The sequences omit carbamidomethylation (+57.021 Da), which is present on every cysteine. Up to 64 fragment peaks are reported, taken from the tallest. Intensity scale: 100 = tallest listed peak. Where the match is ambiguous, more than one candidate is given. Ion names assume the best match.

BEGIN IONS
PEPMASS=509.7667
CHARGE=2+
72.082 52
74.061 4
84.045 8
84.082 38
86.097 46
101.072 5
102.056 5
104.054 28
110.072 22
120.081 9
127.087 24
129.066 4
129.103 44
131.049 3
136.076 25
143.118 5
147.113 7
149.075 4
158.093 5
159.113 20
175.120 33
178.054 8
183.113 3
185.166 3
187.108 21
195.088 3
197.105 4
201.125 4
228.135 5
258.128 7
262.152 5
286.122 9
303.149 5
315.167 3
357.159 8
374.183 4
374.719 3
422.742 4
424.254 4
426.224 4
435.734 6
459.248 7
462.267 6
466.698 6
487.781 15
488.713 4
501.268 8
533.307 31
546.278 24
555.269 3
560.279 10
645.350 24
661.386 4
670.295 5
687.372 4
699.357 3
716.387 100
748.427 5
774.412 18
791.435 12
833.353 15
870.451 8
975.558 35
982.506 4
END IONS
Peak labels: y1 +R 175.120, y3 +HF 459.248, y4 +S 546.278, y5 +V 645.350, y6 +A 716.387, y7^2+ +K 422.742, b2 +(+43.01)-MK 303.149, b3 +A 374.183, b5 +VS 560.279, y1-17 158.093, y6-17 699.357, b2-17 286.122, b3-17 357.159, int. VS-28 159.113, int. VS 187.108, Imm-V 72.082, Imm-K-17 84.082, Imm-M 104.054, Imm-H 110.072, Imm-F 120.081
Potential peptides:
1. (+43.01)-MKAVSHFR (uncertain)
2. MK(+43.01)AVSHFR (outside chance)
Protein match: Glycine--tRNA ligase beta subunit (glyS, A0AB37VI91)
Taxon: Enterobacter cloacae

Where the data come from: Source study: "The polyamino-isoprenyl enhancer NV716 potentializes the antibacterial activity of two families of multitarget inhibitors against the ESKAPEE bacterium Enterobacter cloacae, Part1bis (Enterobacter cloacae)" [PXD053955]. This one is from Enterobacter cloacae. Recorded for this sample: strain: ATCC 23355; material: cell lysate; extract: streptavidin enrichment of click-labelled proteins. Enzyme: trypsin. Instrument = Q Exactive Plus. Peaks come from MaxQuant's processed lists, in which most multiply charged fragments are given as 1+.